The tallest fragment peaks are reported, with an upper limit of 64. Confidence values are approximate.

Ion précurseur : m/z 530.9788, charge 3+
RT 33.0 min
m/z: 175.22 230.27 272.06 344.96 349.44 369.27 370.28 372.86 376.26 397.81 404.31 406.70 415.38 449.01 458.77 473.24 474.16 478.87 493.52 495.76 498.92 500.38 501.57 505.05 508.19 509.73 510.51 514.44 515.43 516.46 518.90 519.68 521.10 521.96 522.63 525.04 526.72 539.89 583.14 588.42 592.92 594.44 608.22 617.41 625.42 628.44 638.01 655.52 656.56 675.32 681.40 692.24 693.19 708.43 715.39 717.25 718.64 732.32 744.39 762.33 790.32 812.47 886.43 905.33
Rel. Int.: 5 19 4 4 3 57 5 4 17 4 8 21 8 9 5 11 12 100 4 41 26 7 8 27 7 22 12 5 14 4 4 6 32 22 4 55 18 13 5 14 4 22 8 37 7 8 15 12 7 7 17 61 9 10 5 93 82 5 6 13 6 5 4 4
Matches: {"(+229.16)-SSPSSSPSLRK(+229.16)": "99%"}
Mods: a TMT 6/10/11-plex tag on the N-terminus and a TMT 6/10/11-plex tag on K11 | Precursor mass error: +0.2 ppm | Cleavages seen: 7 of 10 | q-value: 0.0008 | Measured neutral mass: 1589.915 Da
Peak labels:
376.26	y1
404.31	b2
415.38	y5²⁺
458.77	y6²⁺
473.24	a3
474.16	b8²⁺
514.44	y2-H2O
515.43	y2-NH3
516.46	y2-NH3 isotope
525.04	precursor-H2O³⁺
588.42	b4
594.44	y9²⁺
608.22	b10²⁺
628.44	y3-NH3
638.01	y10²⁺
675.32	b5
744.39	b6-H2O
762.33	b6

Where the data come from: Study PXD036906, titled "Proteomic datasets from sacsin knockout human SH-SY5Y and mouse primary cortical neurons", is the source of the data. Material from Mus musculus was analysed. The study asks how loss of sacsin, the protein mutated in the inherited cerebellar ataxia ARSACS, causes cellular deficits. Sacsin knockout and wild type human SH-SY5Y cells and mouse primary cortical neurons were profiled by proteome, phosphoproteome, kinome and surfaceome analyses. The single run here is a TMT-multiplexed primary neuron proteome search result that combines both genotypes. Proteolysis: trypsin. The spectra were recorded with CID fragmentation. Fragments were measured at unit resolution, so match them within 0.5 m/z.